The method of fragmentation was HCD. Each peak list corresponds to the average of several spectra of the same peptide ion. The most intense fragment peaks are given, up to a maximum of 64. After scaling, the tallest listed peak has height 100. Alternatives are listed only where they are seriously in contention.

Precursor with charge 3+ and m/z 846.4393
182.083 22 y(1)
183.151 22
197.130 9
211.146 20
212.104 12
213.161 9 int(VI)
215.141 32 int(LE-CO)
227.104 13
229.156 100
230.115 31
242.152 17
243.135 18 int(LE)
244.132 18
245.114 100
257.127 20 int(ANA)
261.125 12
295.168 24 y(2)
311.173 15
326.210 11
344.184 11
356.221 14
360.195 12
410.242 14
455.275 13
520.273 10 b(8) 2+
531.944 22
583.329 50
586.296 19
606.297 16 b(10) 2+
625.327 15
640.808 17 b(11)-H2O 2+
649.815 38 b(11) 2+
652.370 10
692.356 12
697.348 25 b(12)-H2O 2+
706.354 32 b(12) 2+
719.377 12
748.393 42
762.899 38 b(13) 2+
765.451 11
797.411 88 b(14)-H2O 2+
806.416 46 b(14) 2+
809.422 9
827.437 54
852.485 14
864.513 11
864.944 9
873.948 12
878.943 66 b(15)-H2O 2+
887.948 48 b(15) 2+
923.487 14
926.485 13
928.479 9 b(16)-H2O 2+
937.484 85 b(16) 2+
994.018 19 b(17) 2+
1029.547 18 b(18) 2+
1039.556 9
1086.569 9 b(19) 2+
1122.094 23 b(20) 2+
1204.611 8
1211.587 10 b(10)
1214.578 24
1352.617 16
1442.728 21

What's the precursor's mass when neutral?
It comes to 2536.296 Da, via (m/z − 1.00728) × 3.

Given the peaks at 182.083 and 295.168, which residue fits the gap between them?
Observed 113.085, residue mass 113.084, matched to leucine or isoleucine (L/I).

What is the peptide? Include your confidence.
1) HNERLEFLGDSILSYVIANALY: secure, 98%

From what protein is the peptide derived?
Ribonuclease 3 (rnc, P0A7Y0), residues 36 to 57.

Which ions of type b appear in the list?
b8, b10, b11, b12, b13, b14, b15, b16, b17, b18, b19 and b20.